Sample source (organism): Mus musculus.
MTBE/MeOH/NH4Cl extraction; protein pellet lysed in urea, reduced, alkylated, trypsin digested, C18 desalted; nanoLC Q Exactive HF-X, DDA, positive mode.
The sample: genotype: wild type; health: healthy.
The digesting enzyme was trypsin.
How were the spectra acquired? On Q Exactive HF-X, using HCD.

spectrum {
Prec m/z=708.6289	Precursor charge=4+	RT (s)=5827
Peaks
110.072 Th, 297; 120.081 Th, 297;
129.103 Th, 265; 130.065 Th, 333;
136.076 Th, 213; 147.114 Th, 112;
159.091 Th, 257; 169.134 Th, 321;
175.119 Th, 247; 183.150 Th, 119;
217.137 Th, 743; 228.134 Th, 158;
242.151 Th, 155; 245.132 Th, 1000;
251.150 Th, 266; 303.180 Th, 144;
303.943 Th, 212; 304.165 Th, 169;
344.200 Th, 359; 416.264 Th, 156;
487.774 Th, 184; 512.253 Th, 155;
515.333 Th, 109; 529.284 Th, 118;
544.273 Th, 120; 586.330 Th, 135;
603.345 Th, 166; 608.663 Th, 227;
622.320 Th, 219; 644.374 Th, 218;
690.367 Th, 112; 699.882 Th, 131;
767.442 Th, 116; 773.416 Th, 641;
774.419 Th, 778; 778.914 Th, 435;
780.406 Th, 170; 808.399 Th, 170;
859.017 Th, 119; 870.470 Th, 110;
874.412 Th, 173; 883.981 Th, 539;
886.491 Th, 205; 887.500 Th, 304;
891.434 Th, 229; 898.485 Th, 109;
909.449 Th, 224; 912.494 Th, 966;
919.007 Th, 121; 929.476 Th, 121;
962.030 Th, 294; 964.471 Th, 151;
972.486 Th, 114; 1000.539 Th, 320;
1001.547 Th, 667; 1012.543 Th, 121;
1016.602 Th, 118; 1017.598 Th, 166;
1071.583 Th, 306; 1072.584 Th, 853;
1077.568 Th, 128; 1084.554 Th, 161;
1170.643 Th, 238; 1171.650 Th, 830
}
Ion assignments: 175.119 = y1 +R | 603.345 = y5 | 487.774 = y8^2 +WGK | 778.914 = y13^2 | 883.981 = y15^2 +PI | 912.494 = y16^2 +G | 608.663 = y16^3 | 962.030 = y17^2 +V | 1012.543 = y18^2 +T | 780.406 = y20^3 +EW | 251.150 = b2 +HL | 622.320 = b5 +ELE | 808.399 = b6 +W | 909.449 = b7 +T | 929.476 = b16^2 | 891.434 = b7-H2O | 110.072 = Imm-H | 159.091 = Imm-W
Hits:
1) HLELEWTVGPIPVRDDWGKEVISR | 0.90
Mass error: +3.5 ppm
Backbone bonds with an ion: 11 of 23
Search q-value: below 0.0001
Organism: Mus musculus
Measured neutral mass: 2830.486 Da
Order taken from the database: H1-L2, E3-L4, P10-I11, P12-D16, W17-K19, E20-S23